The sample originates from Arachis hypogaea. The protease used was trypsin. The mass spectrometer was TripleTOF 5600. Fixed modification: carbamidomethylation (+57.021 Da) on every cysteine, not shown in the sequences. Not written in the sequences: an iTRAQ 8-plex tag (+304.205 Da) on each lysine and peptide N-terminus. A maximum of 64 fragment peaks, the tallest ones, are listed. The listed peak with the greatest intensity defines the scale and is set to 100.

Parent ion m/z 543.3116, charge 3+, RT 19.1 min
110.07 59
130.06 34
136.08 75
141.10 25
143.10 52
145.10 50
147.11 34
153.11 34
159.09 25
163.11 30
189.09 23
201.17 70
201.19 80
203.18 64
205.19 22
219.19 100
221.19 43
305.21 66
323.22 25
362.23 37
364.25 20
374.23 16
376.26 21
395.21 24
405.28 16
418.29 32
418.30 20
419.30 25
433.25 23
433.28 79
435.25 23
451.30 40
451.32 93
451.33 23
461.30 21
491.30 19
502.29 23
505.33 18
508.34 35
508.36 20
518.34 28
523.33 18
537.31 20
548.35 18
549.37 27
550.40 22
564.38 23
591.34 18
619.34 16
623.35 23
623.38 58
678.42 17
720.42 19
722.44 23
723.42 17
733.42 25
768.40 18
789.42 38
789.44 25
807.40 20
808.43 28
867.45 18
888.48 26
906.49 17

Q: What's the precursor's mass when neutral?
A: Multiplying (m/z − 1.00728) by 3 gives a neutral mass of 1626.913 Da.

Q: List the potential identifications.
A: QWTSVVDGK (99%)

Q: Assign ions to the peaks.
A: 451.32 [y1]; 508.34 [y2]; 623.38 [y3]; 722.44 [y4]; 433.28 [b1]; 619.34 [b2]; 906.49 [b5]; 789.42 [b4-H2O]; 888.48 [b5-H2O]; 405.28 [a1]; 537.31 [precursor-H2O 3+]; 305.21 [intact tag]

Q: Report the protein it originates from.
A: Bet v I/Major latex protein domain-containing protein (Ahy_A07g031750, A0A445C4Y7), residues 57 to 65.

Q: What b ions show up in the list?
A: b1, b2 and b5.

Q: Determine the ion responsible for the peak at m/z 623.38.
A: Identity of m/z 623.38: y3 - the last 3 residues (DGK), charge 1+.

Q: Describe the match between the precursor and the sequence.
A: The error is -3.7 ppm, given a calculated m/z of 543.3136.